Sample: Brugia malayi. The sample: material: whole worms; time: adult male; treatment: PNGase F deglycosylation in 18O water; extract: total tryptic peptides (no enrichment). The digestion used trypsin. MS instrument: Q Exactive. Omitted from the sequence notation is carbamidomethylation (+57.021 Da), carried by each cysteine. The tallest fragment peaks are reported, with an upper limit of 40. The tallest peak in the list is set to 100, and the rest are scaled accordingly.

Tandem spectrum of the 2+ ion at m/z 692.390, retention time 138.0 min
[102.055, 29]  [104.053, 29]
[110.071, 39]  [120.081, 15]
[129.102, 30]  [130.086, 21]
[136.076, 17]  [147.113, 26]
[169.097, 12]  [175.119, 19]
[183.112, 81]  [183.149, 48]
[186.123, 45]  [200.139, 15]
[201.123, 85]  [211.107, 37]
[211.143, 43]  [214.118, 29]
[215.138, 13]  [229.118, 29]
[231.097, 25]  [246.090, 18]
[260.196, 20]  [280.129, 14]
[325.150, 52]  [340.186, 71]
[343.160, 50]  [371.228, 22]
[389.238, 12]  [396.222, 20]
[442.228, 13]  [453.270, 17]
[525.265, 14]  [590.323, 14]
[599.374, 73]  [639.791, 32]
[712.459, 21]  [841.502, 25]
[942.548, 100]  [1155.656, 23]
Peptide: EVNVTEIPIEIK
Confidence: confident
Runners-up: none
Modified residues: none | Theoretical neutral mass: 1382.7657 Da | Intensity explained: 74% | Protein: Bm10401 (Bm10401, A0A1I9GD44) | Residues the ladder does not order: E1-V2, P8-I9
Ions assigned: a1 at 102.055; y1-H2O at 129.102; y1-NH3 at 130.086; y1 at 147.113; IP-CO internal at 183.149; VN-CO internal at 186.123; a2 at 201.123; b2-H2O at 211.107; IP internal at 211.143; VN internal at 214.118; b2 at 229.118; TE internal at 231.097; y2 at 260.196; b3-H2O at 325.150; EIP internal at 340.186; b3 at 343.160; y3-H2O at 371.228; y3 at 389.238; b4 at 442.228; EIPI internal at 453.270; b5-H2O at 525.265; y5 at 599.374; y6 at 712.459; y7 at 841.502; y8 at 942.548; y10 at 1155.656